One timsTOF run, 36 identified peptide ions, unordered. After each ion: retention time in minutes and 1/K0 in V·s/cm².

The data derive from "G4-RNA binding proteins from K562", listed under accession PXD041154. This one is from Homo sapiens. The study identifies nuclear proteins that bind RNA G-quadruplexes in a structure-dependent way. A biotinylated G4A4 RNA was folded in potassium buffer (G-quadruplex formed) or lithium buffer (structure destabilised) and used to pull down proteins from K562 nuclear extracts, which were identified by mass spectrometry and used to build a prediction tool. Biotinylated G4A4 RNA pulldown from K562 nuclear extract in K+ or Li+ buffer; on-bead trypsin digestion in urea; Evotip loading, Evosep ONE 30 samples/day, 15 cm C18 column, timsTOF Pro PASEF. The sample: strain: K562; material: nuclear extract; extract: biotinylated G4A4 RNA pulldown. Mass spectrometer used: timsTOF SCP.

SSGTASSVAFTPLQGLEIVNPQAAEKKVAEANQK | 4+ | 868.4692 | 33.9 min | 1.054
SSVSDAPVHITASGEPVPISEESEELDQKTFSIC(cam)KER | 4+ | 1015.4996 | 28.1 min | 1.138
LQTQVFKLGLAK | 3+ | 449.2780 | 25.1 min | 0.766
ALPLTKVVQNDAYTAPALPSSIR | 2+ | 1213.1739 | 30.9 min | 1.352
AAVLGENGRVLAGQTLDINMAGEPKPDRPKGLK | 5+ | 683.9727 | 24.0 min | 0.950
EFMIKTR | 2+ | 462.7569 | 16.4 min | 0.814
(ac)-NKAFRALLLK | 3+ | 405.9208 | 29.8 min | 0.784
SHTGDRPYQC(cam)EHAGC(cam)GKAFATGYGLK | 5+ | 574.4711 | 15.4 min | 0.875
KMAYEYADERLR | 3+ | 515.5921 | 17.1 min | 0.806
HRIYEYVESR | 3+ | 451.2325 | 14.9 min | 0.769
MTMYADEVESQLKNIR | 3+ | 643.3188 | 31.6 min | 0.912
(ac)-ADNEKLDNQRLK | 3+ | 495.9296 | 13.0 min | 0.745
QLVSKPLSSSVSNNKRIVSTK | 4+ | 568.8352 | 13.7 min | 0.854
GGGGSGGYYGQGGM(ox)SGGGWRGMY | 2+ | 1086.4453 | 25.8 min | 1.139
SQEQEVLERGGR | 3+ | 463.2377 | 13.6 min | 0.747
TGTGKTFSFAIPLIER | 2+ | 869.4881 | 34.6 min | 1.107
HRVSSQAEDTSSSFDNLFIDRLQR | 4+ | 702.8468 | 28.5 min | 0.935
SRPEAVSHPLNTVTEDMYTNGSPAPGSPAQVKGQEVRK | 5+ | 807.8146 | 19.2 min | 1.003
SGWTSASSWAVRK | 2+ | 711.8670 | 22.0 min | 1.013
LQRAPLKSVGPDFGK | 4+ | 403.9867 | 16.7 min | 0.750
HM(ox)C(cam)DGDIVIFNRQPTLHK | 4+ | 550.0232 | 19.4 min | 0.801
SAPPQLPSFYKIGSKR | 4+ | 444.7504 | 23.0 min | 0.735
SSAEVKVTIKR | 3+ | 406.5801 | 10.5 min | 0.721
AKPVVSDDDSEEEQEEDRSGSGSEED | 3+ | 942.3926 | 12.6 min | 0.952
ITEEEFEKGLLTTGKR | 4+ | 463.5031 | 24.9 min | 0.761
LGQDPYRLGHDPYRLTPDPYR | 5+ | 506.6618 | 22.5 min | 0.833
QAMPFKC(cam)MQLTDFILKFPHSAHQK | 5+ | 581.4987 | 33.9 min | 0.839
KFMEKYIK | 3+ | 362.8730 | 14.4 min | 0.711
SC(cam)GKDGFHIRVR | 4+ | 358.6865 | 12.7 min | 0.673
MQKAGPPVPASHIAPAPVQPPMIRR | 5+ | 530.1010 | 19.3 min | 0.893
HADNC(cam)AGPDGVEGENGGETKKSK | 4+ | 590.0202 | 6.9 min | 0.836
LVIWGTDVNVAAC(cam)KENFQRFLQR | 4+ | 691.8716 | 38.7 min | 0.909
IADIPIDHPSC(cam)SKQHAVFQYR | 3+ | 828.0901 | 19.9 min | 0.976
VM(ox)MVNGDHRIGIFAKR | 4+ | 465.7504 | 17.9 min | 0.791
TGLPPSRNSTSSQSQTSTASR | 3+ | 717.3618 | 8.7 min | 0.857
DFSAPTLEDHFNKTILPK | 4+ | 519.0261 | 29.0 min | 0.834